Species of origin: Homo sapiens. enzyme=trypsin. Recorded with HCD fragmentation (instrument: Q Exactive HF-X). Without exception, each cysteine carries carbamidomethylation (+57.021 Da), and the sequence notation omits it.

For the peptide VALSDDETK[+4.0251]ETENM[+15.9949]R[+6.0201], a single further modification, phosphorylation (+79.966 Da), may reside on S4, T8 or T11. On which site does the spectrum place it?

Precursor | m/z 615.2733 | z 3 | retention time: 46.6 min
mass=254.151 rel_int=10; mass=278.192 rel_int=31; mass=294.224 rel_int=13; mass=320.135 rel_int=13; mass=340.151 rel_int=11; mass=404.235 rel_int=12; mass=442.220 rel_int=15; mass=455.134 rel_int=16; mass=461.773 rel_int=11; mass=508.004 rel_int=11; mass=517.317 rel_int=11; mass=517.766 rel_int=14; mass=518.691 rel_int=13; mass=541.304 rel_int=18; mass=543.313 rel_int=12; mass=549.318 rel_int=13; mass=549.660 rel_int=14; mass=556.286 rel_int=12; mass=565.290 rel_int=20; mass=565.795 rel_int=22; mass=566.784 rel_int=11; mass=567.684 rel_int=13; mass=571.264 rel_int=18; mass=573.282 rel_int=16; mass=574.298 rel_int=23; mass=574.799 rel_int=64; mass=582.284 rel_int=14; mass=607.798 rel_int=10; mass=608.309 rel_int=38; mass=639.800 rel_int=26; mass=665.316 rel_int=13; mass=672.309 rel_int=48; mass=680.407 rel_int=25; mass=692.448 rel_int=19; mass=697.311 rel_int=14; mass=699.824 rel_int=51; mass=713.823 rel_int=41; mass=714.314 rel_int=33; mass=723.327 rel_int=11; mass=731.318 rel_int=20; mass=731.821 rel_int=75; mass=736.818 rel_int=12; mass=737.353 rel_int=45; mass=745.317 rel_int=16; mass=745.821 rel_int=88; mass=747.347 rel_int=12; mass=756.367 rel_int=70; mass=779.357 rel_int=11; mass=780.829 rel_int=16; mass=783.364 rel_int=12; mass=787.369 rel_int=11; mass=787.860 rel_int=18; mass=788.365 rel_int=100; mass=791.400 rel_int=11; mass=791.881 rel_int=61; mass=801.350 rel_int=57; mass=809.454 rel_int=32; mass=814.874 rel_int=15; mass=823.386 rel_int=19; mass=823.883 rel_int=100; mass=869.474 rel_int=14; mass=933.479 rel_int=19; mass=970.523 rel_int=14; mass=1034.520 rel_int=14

ion(s): y9 2+ at 582.284, y10 2+ at 639.800 and y8 at 1034.520 | fits: S4 | does not fit: T8. The site that agrees with y10 2+ at 639.800, y5 at 672.309 and y6 at 801.350 is S4 and not T11. Localized to S4: VALS[+79.9663]DDETK[+4.0251]ETENM[+15.9949]R[+6.0201].

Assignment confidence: confident, 99%
Peak labels: 442.220 -> y3, 517.766 -> y8 2+, 571.264 -> y4, 573.282 -> y9-H2O 2+, 582.284 -> y9 2+, 607.798 -> y10-CH4SO 2+, 608.309 -> y5-CH4SO, 639.800 -> y10 2+, 665.316 -> y11-CH4SO 2+, 672.309 -> y5, 697.311 -> y11 2+, 731.821 -> y12-H3PO4 2+, 737.353 -> y6-CH4SO, 783.364 -> b14-H3PO4 2+, 788.365 -> y13-H3PO4 2+, 801.350 -> y6, 823.883 -> y14-H3PO4 2+, 869.474 -> y7-CH4SO, 933.479 -> y7, 970.523 -> y8-CH4SO, 1034.520 -> y8